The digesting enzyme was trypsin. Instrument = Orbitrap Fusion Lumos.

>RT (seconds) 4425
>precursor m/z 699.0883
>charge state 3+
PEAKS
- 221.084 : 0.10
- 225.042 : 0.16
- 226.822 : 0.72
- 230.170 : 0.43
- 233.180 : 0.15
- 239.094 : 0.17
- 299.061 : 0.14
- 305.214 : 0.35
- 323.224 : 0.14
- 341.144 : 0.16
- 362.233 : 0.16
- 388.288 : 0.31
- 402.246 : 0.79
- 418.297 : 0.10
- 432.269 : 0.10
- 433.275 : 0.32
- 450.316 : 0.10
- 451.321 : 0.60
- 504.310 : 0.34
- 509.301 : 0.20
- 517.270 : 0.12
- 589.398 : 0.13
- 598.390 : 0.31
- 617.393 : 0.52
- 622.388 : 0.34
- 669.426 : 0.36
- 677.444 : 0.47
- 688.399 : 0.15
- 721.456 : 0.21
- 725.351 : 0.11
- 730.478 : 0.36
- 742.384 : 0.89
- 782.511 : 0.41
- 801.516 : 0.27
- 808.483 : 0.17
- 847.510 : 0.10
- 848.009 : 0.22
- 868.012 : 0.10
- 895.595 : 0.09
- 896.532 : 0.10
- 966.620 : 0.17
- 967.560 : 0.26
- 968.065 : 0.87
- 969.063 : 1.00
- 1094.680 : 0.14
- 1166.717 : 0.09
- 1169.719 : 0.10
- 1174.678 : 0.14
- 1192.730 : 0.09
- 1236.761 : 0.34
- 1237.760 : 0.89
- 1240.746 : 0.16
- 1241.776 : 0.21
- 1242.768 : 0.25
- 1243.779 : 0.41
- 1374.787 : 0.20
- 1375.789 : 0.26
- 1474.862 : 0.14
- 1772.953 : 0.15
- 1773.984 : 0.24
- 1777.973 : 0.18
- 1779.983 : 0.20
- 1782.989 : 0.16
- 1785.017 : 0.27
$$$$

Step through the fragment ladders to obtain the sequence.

A neutral mass of 2094.243 Da follows from the precursor at m/z 699.0883 with charge 3+.

y ladder as read from the C-terminus, with water plus a proton (19.018) as the base:
y? 402.246: +383.228 = an unresolved gap
y? 517.270: +115.024 = D
y? 742.384: +225.114 = a gap consistent with P + Q
y? 1174.678: +432.294 = K(+304.21)
y? 1374.787: +200.109 = a gap consistent with L/I + S, or T + V
Difference between MH+ and the last y ion: 720.46 = an unresolved gap

From the N-terminus, the b series, with one proton (1.007) as its origin:
b1 362.233: +361.226 = G with the terminal +304.21
b2 509.301: +147.068 = F
b3 622.388: +113.087 = L/I
b4 721.456: +99.068 = V
b5 808.483: +87.027 = S

Joining the ladders at b 808.483 and y 1174.678: 113.10 = L/I

These steps get as far as [+304.2071]-GFLVSLK[+304.2071]{225.114}D{383.228}, leaving the gaps open. Any L could be I.

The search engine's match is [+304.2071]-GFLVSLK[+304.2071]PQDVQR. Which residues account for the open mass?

225.114 Da is PQ, whose residues add up to 225.111.
383.228 Da is VQR, whose residues add up to 383.228.
The whole peptide comes to 2094.245 Da, against 2094.243 measured.

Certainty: 99%
Ion assignments:
cleaved tag	305.214
internal-PQD	341.144
b1	362.233
y3	402.246
b2	509.301
y4	517.270
b3	622.388
b7(2+)	677.444
b4	721.456
y6-NH3	725.351
internal-SLK[+304.2071]P	730.478
y6	742.384
b5	808.483
b10(2+)	847.510
y7	1174.678
y9	1374.787
y9+i	1375.789